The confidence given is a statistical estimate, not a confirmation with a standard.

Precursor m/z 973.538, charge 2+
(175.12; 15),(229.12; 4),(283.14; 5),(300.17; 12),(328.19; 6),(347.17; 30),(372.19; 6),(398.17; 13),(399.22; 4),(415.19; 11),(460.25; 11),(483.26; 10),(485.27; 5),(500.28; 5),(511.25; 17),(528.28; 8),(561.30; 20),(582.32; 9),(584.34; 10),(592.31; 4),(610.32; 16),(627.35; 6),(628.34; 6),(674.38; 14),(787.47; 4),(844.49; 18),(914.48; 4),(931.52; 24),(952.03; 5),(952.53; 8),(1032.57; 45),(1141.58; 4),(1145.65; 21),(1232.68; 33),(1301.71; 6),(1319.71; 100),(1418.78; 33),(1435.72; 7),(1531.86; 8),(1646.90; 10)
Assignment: (+43.01)-AGKDLVSSLTSGLLTIGDR
Chance of being right: 90%
Mods: carbamylation on the N-terminus; Formula: C82H144N24O30; Theoretical neutral mass: 1945.0480 Da; Backbone bonds with an ion: 15 of 18; Organism: Homo sapiens; Stretches of unproven order: A1-K3, G17-D18
Peak annotations: 1319.71 -> y13 | 1032.57 -> y10 | 1418.78 -> y14 | 1232.68 -> y12 | 347.17 -> y3 | 931.52 -> y9 | 1145.65 -> y11 | 561.30 -> y5 | 844.49 -> y8 | 511.25 -> b5-NH3 | 610.32 -> b6-NH3 | 175.12 -> y1 | 674.38 -> y6 | 398.17 -> b4-NH3 | 300.17 -> b3 | 460.25 -> y4 | 415.19 -> b4 | 1646.90 -> y16 | 528.28 -> b5 | 1531.86 -> y15 | 1301.71 -> y13-H2O | 627.35 -> b6 | 328.19 -> internal-DLV | 500.28 -> a5 | 283.14 -> b3-NH3 | 787.47 -> y7 | 1141.58 -> b12-H2O | 229.12 -> internal-DL

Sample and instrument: organism=Homo sapiens. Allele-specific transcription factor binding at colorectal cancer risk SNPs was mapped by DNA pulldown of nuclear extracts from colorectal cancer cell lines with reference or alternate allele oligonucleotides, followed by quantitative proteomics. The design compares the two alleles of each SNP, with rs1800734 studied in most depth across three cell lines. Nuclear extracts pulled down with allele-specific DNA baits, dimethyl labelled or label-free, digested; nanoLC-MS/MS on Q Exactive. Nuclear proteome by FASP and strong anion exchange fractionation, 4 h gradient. Enzymatic digestion was performed using trypsin. Note that fragmentation was by HCD.